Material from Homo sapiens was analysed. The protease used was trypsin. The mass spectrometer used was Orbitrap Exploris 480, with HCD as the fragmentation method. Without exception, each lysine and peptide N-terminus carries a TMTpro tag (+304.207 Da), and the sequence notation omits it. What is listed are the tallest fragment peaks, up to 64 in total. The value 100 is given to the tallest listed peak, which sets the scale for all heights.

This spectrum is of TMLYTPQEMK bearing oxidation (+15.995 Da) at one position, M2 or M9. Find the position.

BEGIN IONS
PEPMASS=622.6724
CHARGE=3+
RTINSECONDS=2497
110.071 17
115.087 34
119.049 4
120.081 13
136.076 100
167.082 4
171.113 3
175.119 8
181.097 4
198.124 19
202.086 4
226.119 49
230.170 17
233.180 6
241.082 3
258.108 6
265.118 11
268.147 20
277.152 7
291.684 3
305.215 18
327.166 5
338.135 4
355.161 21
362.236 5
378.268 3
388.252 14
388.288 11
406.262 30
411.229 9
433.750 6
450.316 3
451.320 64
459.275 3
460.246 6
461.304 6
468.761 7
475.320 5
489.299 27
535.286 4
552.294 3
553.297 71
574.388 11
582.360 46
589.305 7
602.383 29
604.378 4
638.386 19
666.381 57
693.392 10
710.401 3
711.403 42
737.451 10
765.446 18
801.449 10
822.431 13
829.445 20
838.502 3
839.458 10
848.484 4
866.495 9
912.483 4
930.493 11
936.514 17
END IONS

Compatible with b2 at 553.297, y2 at 582.360 and b3 at 666.381: M2. Not compatible: M9. The site is M2: TM(ox)LYTPQEMK.

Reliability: 0.99
Peak assignments:
136.076: immonium Y
553.297: b2
451.320: y1
666.381: b3
226.119: int(PQ)
582.360: y2
711.403: y3
406.262: b1
602.383: b3-CH4SO
489.299: b2-CH4SO
355.161: int(PQE)
829.445: b4
638.386: a3
198.124: int(PQ-CO)
305.215: intact tag
765.446: b4-CH4SO
936.514: y5
822.431: y4-NH3
265.118: int(YT)
930.493: b5
801.449: a4
839.458: y4
693.392: y3-H2O
866.495: b5-CH4SO
411.229: y4-H2O²⁺
468.761: y5²⁺
277.152: int(LY)
258.108: int(QE)
460.246: y5-NH3²⁺
327.166: int(TPQ)
912.483: b5-H2O
535.286: b2-H2O
291.684: y2²⁺
378.268: a1